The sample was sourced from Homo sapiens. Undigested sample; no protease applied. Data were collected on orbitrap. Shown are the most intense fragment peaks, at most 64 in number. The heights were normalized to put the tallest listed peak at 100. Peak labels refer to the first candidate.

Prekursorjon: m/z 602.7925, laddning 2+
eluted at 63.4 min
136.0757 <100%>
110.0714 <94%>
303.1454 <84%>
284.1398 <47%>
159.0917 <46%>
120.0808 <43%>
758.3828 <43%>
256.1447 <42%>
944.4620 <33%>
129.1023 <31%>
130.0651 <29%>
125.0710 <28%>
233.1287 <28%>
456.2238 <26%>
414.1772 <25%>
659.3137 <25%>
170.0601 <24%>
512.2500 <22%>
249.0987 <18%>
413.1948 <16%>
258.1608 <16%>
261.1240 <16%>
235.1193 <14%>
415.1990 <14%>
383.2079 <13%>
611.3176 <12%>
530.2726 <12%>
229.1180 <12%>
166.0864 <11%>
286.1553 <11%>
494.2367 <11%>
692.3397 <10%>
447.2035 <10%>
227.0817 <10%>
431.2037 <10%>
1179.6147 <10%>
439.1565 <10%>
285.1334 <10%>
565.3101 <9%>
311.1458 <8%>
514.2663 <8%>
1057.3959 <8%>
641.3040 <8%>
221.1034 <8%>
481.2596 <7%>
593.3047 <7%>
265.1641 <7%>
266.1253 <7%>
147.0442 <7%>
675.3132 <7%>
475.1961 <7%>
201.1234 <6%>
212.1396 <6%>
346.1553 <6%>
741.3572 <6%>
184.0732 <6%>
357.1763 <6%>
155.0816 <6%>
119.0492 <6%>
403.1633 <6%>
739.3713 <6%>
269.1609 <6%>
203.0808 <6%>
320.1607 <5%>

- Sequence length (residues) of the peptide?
  Peptide length = 9 residues.

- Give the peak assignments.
  * 166.0864 = y1+
* 303.1454 = y2+
* 431.2037 = y3+
* 530.2726 = y4+
* 659.3137 = y5+
* 758.3828 = y6+
* 944.4620 = y7+
* 261.1240 = b2+
* 447.2035 = b3+
* 675.3132 = b5+
* 285.1334 = y2-H2O+
* 413.1948 = y3-H2O+
* 414.1772 = y3-NH3+
* 641.3040 = y5-H2O+
* 741.3572 = y6-NH3+
* 233.1287 = a2+
* 201.1234 = internal VE-CO
* 229.1180 = internal VE
* 256.1447 = internal PW-CO
* 258.1608 = internal WV-CO
* 266.1253 = internal QH
* 284.1398 = internal PW
* 286.1553 = internal WV
* 357.1763 = internal EVQ
* 383.2079 = internal PWV
* 415.1990 = internal WVE
* 494.2367 = internal EVQH
* 512.2500 = internal PWVE
* 514.2663 = internal WVEV
* 611.3176 = internal PWVEV
* 110.0714 = immonium H
* 120.0808 = immonium F
* 136.0757 = immonium Y
* 159.0917 = immonium W

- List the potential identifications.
  YPWVEVQHF
Match probability: 0.99

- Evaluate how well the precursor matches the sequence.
  The calculated m/z comes out at 602.7929, for an error of -0.7 ppm.

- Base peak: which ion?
  The ion immonium Y accounts for m/z 136.0757: the immonium ion of tyrosine.

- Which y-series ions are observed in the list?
  y1, y2, y3, y4, y5, y6 and y7.